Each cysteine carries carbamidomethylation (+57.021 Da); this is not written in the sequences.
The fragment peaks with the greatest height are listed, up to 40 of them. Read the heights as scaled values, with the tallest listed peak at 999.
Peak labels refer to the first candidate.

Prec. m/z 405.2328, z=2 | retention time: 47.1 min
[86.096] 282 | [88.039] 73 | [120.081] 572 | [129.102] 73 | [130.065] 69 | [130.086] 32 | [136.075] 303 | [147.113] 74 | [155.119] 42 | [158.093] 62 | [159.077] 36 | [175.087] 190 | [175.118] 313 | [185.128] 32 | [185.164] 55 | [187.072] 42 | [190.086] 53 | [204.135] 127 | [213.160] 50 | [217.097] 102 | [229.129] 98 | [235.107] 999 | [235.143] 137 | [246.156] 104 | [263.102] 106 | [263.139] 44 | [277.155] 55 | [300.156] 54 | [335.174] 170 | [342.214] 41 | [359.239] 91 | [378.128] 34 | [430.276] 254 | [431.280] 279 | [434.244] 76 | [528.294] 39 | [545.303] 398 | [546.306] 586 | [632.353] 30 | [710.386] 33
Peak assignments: 147.113 -> y1, 204.135 -> y2, 335.174 -> y3, 434.244 -> y4, 710.386 -> y6, 263.139 -> b2, 129.102 -> y1-18, 130.086 -> y1-17, 235.143 -> a2, 86.096 -> imm. L/I, 136.075 -> imm. Y
Proposed peptide: VYIVMGK 99%
Precursor mass error: -0.8 ppm
Explained intensity: 22%
Bonds covered: 6 of 6
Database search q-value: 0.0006
Source protein: Acyl-CoA dehydrogenase (ACAD) (Rmet_0968, Q1LPS2)
Taxon: Cupriavidus metallidurans
Observed mass: 808.451 Da
Order not shown by the fragments: none

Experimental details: Taxonomy: Cupriavidus metallidurans CH34. The sample: medium: Tris-buffered mineral salt medium with sodium gluconate. Proteolysis was carried out with trypsin. Mass spectrometer Orbitrap Exploris 480, fragmentation HCD.